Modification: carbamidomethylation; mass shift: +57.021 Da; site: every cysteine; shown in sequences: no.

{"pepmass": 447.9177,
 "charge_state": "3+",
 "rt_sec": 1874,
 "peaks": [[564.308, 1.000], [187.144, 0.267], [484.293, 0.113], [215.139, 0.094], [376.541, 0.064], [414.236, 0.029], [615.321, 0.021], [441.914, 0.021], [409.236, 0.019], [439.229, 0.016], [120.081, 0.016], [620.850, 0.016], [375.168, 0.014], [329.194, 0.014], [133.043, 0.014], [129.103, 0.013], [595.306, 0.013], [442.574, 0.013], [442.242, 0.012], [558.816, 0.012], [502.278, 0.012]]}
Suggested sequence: TICAGLLGRAPGR (90%)
Molecular formula: C56H100N20O16S
Theoretical neutral mass: 1340.7347 Da
Bond coverage: 4 of 12
Measured neutral mass: 1340.731 Da
Stretches of unproven order: A4-A10, P11-R13
Fragment ions:
- imm. C(cam), 133.043
- a2, 187.144
- b2, 215.139
- y3, 329.194
- b3, 375.168
- y11+++, 376.541
- y12+++, 414.236
- p-H2O+++, 441.914
- p-NH3+++, 442.242
- p-NH3+++ isotope, 442.574
- y10++, 484.293
- y11++, 564.308
- y12++, 620.850

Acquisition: Fragmentation technique: HCD. Material: synthetic peptides.